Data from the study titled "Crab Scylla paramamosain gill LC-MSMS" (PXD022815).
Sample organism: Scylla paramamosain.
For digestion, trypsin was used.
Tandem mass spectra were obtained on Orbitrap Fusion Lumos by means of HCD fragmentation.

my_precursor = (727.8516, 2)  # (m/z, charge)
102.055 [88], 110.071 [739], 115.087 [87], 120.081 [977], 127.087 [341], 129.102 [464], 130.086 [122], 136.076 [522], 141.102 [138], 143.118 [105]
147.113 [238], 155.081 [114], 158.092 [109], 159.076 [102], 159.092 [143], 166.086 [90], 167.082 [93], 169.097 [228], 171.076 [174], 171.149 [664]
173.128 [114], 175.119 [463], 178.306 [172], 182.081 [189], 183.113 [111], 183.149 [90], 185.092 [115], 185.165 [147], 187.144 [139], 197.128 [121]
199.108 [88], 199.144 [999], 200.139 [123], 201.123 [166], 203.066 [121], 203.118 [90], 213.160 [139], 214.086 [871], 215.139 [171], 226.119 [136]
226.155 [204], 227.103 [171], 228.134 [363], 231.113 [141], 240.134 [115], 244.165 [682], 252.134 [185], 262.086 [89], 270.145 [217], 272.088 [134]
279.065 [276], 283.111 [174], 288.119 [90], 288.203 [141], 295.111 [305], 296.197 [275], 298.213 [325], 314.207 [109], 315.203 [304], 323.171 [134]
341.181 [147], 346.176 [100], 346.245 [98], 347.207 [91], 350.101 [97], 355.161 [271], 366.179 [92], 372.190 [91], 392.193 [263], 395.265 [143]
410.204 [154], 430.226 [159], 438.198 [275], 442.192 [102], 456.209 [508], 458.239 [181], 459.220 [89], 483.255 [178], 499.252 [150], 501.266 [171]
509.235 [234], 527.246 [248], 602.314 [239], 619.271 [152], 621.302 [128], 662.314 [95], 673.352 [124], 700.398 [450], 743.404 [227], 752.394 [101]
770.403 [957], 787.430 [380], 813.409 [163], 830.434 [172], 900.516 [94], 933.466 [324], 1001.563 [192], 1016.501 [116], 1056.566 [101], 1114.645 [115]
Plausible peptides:
1. GGIFM(ox)YPATADAPK, near certain
Modifications: oxidation on M5
Formula: C66H99N15O20S
Explained intensity: 37%
Backbone bonds with an ion: 10 of 13
Observed mass: 1453.689 Da
Termini: one end was not made by the enzyme
Identified fragments: 147.11 (y1) | 244.17 (y2) | 315.20 (y3) | 430.23 (y4) | 501.27 (y5) | 602.31 (y6) | 673.35 (y7) | 770.40 (y8) | 933.47 (y9) | 228.13 (b3) | 129.10 (y1-H2O) | 130.09 (y1-NH3) | 226.16 (y2-H2O) | 483.26 (y5-H2O) | 752.39 (y8-H2O) | 1016.50 (y10-CH4SO) | 662.31 (y12-NH3++) | 458.24 (b5-CH4SO) | 621.30 (b6-CH4SO) | 200.14 (a3) | 252.13 (internal PAT-H2O) | 270.15 (internal PAT) | 288.12 (internal TAD) | 341.18 (internal PATA) | 355.16 (internal ADAP) | 456.21 (internal PATAD) | 527.25 (internal PATADA) | 120.08 (immonium F) | 136.08 (immonium Y)